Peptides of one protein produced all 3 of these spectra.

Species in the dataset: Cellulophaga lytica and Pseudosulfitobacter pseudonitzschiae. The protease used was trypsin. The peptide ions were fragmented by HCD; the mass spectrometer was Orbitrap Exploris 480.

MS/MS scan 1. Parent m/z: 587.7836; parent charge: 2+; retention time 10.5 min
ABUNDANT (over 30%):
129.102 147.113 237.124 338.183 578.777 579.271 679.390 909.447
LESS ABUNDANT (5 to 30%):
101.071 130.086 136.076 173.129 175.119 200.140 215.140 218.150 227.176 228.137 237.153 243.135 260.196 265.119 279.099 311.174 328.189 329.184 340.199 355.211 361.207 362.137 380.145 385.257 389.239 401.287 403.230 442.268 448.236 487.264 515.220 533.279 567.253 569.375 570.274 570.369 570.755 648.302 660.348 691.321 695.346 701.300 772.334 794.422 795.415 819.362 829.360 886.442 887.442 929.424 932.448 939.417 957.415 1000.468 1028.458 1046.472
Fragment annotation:
y1-H2O+ 129.102
precursor-NH3++ 579.271
y1+ 147.113
precursor-H2O++ 578.777
y2+ 218.150
b7+ 829.360
b8+ 957.415
b4+ 515.220
b6+ 772.334
b9+ 1028.458
b5+ 701.300
y1-NH3+ 130.086
a1+ 101.071
y6+ 660.348
a8+ 929.424
y3-NH3+ 329.184
y4+ 403.230
y2-H2O+ 200.140
b8-H2O+ 939.417
Likeliest peptide: QRDDWAGQAK (prob. 99%)

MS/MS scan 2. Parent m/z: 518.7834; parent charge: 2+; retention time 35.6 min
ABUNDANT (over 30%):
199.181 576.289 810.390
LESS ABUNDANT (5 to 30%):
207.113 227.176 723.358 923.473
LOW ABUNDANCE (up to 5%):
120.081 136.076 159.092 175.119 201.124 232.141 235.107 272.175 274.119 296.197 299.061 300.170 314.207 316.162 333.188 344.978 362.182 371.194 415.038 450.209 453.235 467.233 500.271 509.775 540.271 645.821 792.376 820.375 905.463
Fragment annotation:
y7+ 810.390
a2+ 199.181
y5+ 576.289
y6+ 723.358
b2+ 227.176
y8+ 923.473
internal SF-CO 207.113
Imm-F 120.081
b3+ 314.207
y3+ 333.188
b3-H2O+ 296.197
y7-H2O+ 792.376
y1+ 175.119
internal SF 235.107
internal LS 201.124
Imm-W 159.092
y3-NH3+ 316.162
y8-H2O++ 453.235
y2+ 232.141
y8-H2O+ 905.463
precursor-H2O++ 509.775
y6++ 362.182
Likeliest peptide: LLSFGWTGR (prob. 99%)

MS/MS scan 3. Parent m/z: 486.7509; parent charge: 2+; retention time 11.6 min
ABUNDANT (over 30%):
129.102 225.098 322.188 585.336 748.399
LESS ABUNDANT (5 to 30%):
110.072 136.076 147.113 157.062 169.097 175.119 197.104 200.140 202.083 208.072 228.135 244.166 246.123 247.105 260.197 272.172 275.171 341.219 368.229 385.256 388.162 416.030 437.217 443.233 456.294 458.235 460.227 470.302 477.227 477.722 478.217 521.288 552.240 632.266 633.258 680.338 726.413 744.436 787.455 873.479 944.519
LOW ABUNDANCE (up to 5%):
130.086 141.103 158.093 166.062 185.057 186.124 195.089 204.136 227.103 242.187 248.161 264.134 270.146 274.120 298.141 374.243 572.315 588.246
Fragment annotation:
y6+ 748.399
b2+ 225.098
y5+ 585.336
y4+ 456.294
y7++ 443.233
y1+ 175.119
b3+ 388.162
a2+ 197.104
Imm-Y 136.076
Imm-H 110.072
y3+ 385.256
y3-NH3+ 368.229
y1-NH3+ 158.093
internal EAP 298.141
b5+ 588.246
Likeliest peptide: SHYEAPIR (prob. 99%)

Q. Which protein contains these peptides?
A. Polysulphide reductase NrfD (Celly_1858, F0RCI4, Cellulophaga lytica).

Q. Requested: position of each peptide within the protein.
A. SHYEAPIR (3-10), LLSFGWTGR (205-213), QRDDWAGQAK (564-573).

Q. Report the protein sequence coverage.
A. 27 of 579 residues (5%).